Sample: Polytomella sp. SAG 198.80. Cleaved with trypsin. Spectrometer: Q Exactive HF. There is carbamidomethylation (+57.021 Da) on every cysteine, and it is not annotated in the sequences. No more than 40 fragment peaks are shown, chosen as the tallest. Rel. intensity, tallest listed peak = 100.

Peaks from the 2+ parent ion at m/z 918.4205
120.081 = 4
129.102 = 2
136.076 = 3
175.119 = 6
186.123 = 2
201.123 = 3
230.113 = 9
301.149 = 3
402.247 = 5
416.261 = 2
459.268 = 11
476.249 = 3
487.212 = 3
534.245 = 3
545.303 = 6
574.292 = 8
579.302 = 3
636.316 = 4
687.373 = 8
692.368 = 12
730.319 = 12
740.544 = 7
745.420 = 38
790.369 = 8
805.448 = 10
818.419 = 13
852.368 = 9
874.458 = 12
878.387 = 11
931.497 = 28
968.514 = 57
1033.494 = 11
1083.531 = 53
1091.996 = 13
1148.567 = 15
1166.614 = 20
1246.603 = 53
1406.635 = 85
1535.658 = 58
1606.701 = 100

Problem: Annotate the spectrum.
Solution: Imm-F (120.081), Imm-Y (136.076), y1 (175.119), b2 (230.113), b3 (301.149), y4 (416.261), y8-NH3²⁺ (476.249), y5 (545.303), y6 (692.368), y7 (805.448), y8 (968.514), y9 (1083.531), y10 (1246.603), y11 (1406.635), y12 (1535.658), y13 (1606.701)

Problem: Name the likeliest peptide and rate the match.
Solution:
1) TQAECYDYLFEAAVR [secure]

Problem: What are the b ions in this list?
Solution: b2 and b3.

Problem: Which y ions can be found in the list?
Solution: y1, y4, y5, y6, y7, y8, y9, y10, y11, y12 and y13.

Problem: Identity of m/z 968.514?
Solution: The peak at m/z 968.514 comes from y8, that is, the last 8 residues (YLFEAAVR), charge 1+.

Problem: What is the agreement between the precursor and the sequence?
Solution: Calculated m/z: 918.4171; error: +3.7 ppm.